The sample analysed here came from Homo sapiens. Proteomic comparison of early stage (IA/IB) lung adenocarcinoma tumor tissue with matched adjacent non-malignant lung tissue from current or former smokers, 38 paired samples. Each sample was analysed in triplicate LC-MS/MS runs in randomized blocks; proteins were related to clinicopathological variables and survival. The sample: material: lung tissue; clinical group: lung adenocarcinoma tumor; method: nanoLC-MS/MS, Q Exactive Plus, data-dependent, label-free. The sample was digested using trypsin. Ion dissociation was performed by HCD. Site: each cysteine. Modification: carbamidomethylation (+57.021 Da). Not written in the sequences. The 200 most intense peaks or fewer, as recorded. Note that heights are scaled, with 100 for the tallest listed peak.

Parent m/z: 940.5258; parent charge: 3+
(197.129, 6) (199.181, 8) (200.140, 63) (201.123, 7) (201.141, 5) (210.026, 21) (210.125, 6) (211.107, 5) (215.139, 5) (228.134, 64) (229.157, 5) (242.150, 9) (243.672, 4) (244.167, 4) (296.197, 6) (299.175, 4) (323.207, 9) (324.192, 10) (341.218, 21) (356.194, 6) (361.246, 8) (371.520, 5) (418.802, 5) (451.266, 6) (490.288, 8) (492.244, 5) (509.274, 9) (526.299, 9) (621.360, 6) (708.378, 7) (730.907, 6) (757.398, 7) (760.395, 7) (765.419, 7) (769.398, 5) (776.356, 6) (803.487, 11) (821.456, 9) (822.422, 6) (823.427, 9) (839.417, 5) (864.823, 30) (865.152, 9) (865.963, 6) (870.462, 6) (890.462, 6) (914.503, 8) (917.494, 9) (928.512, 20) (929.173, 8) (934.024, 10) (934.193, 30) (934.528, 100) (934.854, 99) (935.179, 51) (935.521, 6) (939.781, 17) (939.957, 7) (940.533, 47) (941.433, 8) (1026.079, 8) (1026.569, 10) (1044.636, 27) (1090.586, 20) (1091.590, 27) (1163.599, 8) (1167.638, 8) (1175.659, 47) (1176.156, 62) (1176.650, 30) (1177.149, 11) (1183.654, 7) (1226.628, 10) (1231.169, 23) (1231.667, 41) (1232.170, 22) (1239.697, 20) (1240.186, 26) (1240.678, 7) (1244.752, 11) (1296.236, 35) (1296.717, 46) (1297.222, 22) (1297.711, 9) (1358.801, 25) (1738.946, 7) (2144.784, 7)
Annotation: 934.528 prec-NH3+++; 934.854 prec-NH3+++ 13C; 228.134 b2; 200.140 a2; 1176.156 y21++ 13C; 1175.659 y21++; 1231.667 y22-NH3++ 13C; 1296.236 y23++; 934.193 prec-H2O+++; 1176.650 y21++ 13C2; 1044.636 y9; 1358.801 y12; 1231.169 y22-NH3++; 1232.170 y22-NH3++ 13C2; 341.218 b3; 1090.586 y19++; 1239.697 y22++; 1177.149 y21++ 13C3; 803.487 y7; 1244.752 y11; 324.192 b3-NH3; 934.024 y16++; 242.150 internal IQ; 323.207 b3-H2O; 509.274 b5-NH3; 526.299 b5; 823.427 b8-NH3 13C; 821.456 b8-H2O; 490.288 y4; 361.246 y3; 1026.079 y18++; 914.503 y8-NH3; 201.123 internal SI; 1738.946 y15; 621.360 b6-H2O; 822.422 b8-NH3; 730.907 b13++; 210.125 b2-H2O; 197.129 internal TL-H2O; 451.266 b4-H2O; 211.107 b2-NH3; 201.141 a2 13C; 215.139 internal TL; 299.175 internal IQG
Candidate: QVIQGLEALKNEHNSILQSLLETLK as its M+1 isotope (90%)
Elemental formula: C124H212N34O40
Cleavages seen: 14 of 24
Species: Homo sapiens
Neutral mass: 2818.556 Da (M+1 peak)